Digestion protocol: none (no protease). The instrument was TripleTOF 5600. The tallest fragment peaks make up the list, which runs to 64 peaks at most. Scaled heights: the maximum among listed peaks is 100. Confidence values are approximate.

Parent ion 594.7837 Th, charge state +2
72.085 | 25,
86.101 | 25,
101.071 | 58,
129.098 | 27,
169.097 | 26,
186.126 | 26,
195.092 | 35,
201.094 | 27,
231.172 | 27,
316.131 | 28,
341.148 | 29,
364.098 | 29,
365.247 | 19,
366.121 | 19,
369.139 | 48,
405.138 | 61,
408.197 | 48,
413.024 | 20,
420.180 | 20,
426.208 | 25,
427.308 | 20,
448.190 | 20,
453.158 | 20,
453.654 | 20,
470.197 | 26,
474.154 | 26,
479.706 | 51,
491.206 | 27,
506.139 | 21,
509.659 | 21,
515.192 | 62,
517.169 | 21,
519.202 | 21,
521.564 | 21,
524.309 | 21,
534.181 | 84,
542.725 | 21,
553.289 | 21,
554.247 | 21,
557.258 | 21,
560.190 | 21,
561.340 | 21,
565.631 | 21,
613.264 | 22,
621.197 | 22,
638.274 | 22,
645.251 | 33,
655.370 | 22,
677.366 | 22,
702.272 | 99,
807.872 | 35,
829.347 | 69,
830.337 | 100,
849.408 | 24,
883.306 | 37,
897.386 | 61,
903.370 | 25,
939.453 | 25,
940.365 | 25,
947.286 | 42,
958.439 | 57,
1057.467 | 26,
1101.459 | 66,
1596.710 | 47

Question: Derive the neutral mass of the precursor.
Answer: With 1.00728 as the proton mass, (m/z − 1.00728) × 2 = 1187.553 Da.

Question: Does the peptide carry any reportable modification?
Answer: Yes. To be listed: oxidation on M1.

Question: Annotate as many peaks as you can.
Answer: 231.172 (y2) | 655.370 (y6) | 405.138 (b3) | 534.181 (b4) | 702.272 (b6) | 830.337 (b7) | 1057.467 (b9) | 517.169 (b4-NH3) | 638.274 (b6-CH4SO) | 940.365 (b8-H2O) | 101.071 (immonium Q)

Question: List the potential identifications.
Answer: M(+15.99)EQEPAQQVI
Posterior probability: 0.99

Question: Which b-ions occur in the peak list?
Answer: b3, b4, b6, b7 and b9.

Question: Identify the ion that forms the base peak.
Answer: The identity of the m/z 830.337 peak is b7: the first 7 residues (MEQEPAQ), charge 1+.

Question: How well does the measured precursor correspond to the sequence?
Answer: By calculation the m/z is 594.7819, which means an error of +3.0 ppm.